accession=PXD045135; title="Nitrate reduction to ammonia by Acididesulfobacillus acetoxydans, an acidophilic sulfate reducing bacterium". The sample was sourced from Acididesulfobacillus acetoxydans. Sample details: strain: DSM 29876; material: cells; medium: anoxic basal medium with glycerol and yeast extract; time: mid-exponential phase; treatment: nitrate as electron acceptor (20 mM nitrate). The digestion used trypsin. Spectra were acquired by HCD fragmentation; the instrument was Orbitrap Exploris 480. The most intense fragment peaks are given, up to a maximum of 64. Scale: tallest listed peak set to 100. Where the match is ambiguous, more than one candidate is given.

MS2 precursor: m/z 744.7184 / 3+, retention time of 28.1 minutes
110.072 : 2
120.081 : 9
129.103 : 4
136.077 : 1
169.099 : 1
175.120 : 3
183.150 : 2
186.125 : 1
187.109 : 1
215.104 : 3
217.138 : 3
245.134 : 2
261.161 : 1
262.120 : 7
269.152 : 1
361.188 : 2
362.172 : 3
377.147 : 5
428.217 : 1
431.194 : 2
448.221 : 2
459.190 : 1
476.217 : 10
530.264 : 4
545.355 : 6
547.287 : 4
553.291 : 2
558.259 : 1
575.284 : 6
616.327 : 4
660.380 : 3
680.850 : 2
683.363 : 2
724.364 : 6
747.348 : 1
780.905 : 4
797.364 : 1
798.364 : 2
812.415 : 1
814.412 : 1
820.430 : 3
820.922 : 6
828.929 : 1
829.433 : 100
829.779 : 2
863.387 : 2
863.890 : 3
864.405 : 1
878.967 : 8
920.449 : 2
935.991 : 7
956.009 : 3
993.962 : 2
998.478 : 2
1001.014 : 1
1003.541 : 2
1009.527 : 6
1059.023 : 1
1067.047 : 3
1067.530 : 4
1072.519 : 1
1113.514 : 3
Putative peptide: VDFNVPLSEGGQITDDTRIR
Match probability: 0.99
Elemental formula: C95H154N28O34
Mass error: +6.8 ppm
Matched intensity: 77%
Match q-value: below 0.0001
Taxon: Acididesulfobacillus acetoxydans
Assigned peaks: 120.081 (Imm-F); 175.120 (y1); 187.109 (a2); 215.104 (b2); 262.120 (int. FN); 361.188 (int. FNV); 362.172 (b3); 377.147 (int. DFN); 448.221 (a4); 459.190 (b4-NH3); 476.217 (b4); 545.355 (y4); 547.287 (a5); 558.259 (b5-NH3); 575.284 (b5); 616.327 (y11(2+)); 660.380 (y5); 680.850 (y12(2+)); 724.364 (y13(2+)); 780.905 (y14(2+)); 820.430 (y15-H2O(2+)); 820.922 (y15-NH3(2+)); 829.433 (y15(2+)); 878.967 (y16(2+)); 935.991 (y17(2+)); 1001.014 (y18-NH3(2+)); 1009.527 (y18(2+)); 1067.047 (y19(2+))